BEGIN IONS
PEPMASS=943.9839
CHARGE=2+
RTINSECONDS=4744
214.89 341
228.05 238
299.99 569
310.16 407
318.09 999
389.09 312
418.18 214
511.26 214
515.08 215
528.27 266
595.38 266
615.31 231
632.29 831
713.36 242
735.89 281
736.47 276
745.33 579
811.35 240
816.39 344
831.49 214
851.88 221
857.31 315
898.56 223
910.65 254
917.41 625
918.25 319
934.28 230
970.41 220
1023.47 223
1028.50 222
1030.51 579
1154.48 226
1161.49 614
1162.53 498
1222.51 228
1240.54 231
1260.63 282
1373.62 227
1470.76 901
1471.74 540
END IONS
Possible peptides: {"DSDVPIVMLTALGDVADR": "99%"}
Elemental formula: C80H135N21O29S | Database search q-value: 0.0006
Assignments: 299.99 b3-H2O, 318.09 b3, 389.09 a4, 615.31 y6-NH3, 632.29 y6, 735.89 y14(2+), 745.33 y7, 816.39 y8, 857.31 b8, 917.41 y9, 918.25 y9 M+1, 970.41 b9, 1030.51 y10, 1161.49 y11, 1162.53 y11 M+1, 1260.63 y12, 1373.62 y13, 1470.76 y14, 1471.74 y14 M+1

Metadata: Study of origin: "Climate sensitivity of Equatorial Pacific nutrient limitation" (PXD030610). The sample: organism: marine plankton community; material: filtered near-surface seawater particles. For digestion, trypsin was used. Note that the instrument was Orbitrap Fusion. Fragment m/z values are accurate only to about 0.5.